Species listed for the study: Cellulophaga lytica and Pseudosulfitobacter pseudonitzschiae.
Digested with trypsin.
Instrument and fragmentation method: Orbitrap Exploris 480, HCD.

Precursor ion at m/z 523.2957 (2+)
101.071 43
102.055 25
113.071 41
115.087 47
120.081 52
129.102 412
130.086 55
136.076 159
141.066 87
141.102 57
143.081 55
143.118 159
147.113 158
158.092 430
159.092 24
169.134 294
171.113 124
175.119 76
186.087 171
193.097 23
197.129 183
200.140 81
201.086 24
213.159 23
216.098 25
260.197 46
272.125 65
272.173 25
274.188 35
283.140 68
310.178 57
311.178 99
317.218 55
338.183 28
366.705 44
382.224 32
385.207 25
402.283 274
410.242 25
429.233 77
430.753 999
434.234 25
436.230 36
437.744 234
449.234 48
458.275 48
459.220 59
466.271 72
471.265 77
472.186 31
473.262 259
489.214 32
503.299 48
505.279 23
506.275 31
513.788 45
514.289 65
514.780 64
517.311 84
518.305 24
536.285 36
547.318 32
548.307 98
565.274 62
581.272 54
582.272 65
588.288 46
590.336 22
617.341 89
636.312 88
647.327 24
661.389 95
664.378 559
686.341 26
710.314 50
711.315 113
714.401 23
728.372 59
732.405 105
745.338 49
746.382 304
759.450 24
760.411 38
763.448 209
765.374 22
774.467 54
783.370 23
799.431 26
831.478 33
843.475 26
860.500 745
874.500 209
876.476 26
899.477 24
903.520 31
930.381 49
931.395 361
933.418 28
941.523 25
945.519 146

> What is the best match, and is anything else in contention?
NAPVFDVRK
Estimated probability: 0.99

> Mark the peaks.
147.113 (y1); 402.283 (y3); 517.311 (y4); 664.378 (y5); 763.448 (y6); 382.224 (y6²⁺); 860.500 (y7); 430.753 (y7²⁺); 466.271 (y8²⁺); 186.087 (b2); 283.140 (b3); 899.477 (b8); 129.102 (y1-H2O); 130.086 (y1-NH3); 843.475 (y7-NH3); 158.092 (a2); 514.289 (prec-H2O²⁺); 514.780 (prec-NH3²⁺); 169.134 (int. PV-CO); 197.129 (int. PV); 120.081 (F immonium)

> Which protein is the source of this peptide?
Beta-lactamase domain protein (Celly_2208, F0RFQ4, Cellulophaga lytica), residues 377 to 385.